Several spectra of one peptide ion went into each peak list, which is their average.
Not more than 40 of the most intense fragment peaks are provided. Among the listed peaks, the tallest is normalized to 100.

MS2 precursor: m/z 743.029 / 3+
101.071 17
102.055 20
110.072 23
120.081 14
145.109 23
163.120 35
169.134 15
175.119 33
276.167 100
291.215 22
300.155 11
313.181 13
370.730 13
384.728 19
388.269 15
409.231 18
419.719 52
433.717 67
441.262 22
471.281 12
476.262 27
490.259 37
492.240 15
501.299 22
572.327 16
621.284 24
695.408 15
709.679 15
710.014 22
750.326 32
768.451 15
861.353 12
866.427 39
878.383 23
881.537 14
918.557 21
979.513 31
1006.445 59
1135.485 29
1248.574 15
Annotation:
| m/z | ion |
|---|---|
| 175.119 | y1+ +R |
| 276.167 | y2+ +T |
| 492.240 | y4+ +TD |
| 621.284 | y5+ +E |
| 750.326 | y6+ +E |
| 878.383 | y7+ +Q |
| 1006.445 | y9+ +GA |
| 1135.485 | y10+ +E |
| 1248.574 | y11+ +L |
| 866.427 | b6+ |
| 433.717 | b6++ |
| 979.513 | b7+ +I |
| 490.259 | b7++ |
| 861.353 | y7-NH3+ |
| 471.281 | b3-H2O+ |
| 572.327 | b4-H3PO4+ |
| 768.451 | b6-H3PO4+ |
| 384.728 | b6-H3PO4++ |
| 881.537 | b7-H3PO4+ |
| 300.155 | int. LEG |
| 101.071 | immonium Q |
| 102.055 | immonium E |
| 145.109 | intact tag |
Proposed sequence: [iTRAQ4plex]-RTST[Phospho]PVILEGAQEETDTR [50%]; alternatively [iTRAQ4plex]-RTS[Phospho]TPVILEGAQEETDTR [35%]; alternatively [iTRAQ4plex]-RT[Phospho]STPVILEGAQEETDTR [10%]
Protein match: Biorientation of chromosomes in cell division protein 1-like 1 (Bod1l, E9Q6J5)
Protein's organism: Mus musculus

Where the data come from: Source species: Mus musculus. Acquired with HCD fragmentation.